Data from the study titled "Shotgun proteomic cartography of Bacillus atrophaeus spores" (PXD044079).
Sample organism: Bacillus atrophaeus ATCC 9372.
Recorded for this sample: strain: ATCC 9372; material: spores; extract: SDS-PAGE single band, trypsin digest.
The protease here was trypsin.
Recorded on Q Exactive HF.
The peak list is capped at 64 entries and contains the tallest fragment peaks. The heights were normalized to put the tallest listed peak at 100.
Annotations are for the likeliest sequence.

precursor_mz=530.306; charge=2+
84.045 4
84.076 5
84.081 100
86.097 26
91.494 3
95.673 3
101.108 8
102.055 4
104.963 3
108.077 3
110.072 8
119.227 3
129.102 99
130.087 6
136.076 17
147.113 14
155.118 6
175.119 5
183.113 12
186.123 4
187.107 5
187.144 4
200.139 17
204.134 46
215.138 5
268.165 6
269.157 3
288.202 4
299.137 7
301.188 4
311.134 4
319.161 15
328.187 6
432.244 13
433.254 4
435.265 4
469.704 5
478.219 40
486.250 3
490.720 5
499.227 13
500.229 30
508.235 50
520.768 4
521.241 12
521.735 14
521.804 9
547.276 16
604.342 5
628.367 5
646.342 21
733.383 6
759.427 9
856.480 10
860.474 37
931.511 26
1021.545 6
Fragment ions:
| m/z | ion |
|---|---|
| 147.113 | y1 |
| 204.134 | y2 |
| 319.161 | y3 |
| 432.244 | y4 |
| 547.276 | y5 |
| 646.342 | y6 |
| 759.427 | y7 |
| 860.474 | y8 |
| 931.511 | y9 |
| 200.139 | b2 |
| 301.188 | b3 |
| 628.367 | b6 |
| 856.480 | b8 |
| 129.102 | y1-H2O |
| 130.087 | y1-NH3 |
| 186.123 | y2-H2O |
| 187.107 | y2-NH3 |
| 183.113 | b2-NH3 |
| 101.108 | a1 |
| 328.187 | LVD internal |
| 84.081 | imm. K-NH3 |
| 86.097 | imm. L/I |
Proposed peptide: KATLVDIDGK (high, 99%)
PTMs: none; Monoisotopic mass: 1058.5972 Da; Bond coverage: 9 of 9; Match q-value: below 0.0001; Precursor neutral mass: 1058.597 Da; Order not shown by the fragments: none